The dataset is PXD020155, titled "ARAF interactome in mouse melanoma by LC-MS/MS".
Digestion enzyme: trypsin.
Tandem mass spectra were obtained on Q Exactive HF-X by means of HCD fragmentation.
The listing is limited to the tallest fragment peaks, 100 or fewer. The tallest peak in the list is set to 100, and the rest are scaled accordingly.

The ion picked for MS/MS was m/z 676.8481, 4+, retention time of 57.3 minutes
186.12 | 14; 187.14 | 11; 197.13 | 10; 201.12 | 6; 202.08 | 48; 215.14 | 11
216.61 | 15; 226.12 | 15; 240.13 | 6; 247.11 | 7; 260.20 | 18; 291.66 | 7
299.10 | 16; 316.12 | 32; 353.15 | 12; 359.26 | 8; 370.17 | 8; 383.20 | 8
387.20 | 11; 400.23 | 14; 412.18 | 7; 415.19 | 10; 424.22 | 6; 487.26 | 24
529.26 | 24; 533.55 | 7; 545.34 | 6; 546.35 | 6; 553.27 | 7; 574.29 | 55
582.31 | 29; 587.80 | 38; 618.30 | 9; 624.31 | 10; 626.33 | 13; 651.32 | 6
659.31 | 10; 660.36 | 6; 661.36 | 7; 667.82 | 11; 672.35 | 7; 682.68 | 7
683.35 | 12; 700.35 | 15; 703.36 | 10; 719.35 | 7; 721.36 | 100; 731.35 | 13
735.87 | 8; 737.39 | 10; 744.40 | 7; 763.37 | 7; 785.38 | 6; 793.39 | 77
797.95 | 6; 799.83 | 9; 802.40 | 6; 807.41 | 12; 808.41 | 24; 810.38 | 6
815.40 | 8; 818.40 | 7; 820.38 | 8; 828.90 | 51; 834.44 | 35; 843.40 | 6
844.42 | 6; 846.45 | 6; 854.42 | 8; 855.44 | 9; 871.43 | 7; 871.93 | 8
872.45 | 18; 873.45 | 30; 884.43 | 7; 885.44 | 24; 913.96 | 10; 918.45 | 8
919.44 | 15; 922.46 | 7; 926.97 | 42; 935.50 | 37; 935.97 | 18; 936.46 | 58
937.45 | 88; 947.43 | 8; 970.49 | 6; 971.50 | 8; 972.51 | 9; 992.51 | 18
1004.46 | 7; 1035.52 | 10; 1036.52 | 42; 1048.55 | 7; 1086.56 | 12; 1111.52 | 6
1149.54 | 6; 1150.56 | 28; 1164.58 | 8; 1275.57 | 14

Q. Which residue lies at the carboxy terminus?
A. Arginine (R)

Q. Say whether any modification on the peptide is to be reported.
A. No modification to report.

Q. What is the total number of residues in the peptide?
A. Peptide length = 24 residues.

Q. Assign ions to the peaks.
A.
y3 +PQR 400.23
y4 +S 487.26
y5 +S 574.29
y6 +F 721.36
y7 +L 834.44
y8 +T 935.50
b5 582.31
b5(2+) 291.66
b7(2+) +HQ 424.22
b10(2+) +PVM 587.80
b12(2+) +PQ 700.35
b13(2+) +A 735.87
b14(2+) +D 793.39
b14(3+) 529.26
b15(2+) +A 828.90
b16(2+) +L 885.44
b17(2+) +T 935.97
b17(3+) 624.31
b18(2+) +L 992.51
y3-NH3 383.20
b15-NH3(2+) 820.38
b17-H2O(2+) 926.97
precursor-H2O(4+) 672.35
int. LT-CO 187.14
int. PV 197.13
int. LT 215.14
int. QP 226.12
int. PQAD 412.18

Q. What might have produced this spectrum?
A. RRGPDHQPVMPQADALTLFSSPQR
Confidence: almost certain
Competing matches: none in contention
Another precursor seems to contribute: SNNVEM[+15.9949]DWVLK (2+, m/z 675.82): b2 202.08, y2 260.20, b3 316.12, y3 359.26, b4 415.19, y4 545.34, y8 1035.52